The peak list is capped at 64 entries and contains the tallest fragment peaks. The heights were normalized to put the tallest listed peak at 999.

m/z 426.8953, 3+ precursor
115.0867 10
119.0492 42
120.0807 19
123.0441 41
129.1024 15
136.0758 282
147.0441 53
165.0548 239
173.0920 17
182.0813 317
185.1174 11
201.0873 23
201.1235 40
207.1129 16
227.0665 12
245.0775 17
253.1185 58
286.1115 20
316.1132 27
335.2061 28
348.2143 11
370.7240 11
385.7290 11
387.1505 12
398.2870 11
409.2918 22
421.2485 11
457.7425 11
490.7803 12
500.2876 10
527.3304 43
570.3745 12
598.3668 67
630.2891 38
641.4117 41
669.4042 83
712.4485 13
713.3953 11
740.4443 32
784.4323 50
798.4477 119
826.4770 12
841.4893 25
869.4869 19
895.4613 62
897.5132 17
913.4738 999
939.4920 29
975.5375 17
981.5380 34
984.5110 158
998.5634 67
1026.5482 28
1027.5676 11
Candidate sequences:
1. RKLEAAEDIAY (confident)
PTMs: none
Mass error: +2.0 ppm
Backbone bonds with an ion: 8 of 10
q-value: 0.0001
From protein: Prohibitin 1 (PHB1, P35232)
Position in protein: 239-249
Taxon: Homo sapiens
Measured neutral mass: 1277.664 Da
Order not fixed by the main ion series: R1-L3
Fragment ions:
m/z 136.0758: immonium Y
m/z 173.0920: int(EA-CO)
m/z 182.0813: y1
m/z 201.0873: int(EA)
m/z 227.0665: int(ED-H2O)
m/z 245.0775: int(ED)
m/z 253.1185: y2
m/z 316.1132: int(AED)
m/z 335.2061: b6 2+
m/z 387.1505: int(AAED)
m/z 398.2870: b3
m/z 527.3304: b4
m/z 570.3745: a5
m/z 598.3668: b5
m/z 641.4117: a6
m/z 669.4042: b6
m/z 798.4477: b7
m/z 895.4613: b8-H2O
m/z 913.4738: b8

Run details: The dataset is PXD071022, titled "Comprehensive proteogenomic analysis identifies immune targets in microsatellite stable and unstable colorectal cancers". Taxon: Homo sapiens. Sample conditions: material: primary tumor tissue (colon); clinical group: colorectal adenocarcinoma; extract: HLA class I peptides (W6/32 immunoprecipitation). Prep note: protease digestion skipped. The instrument used was Orbitrap Ascend.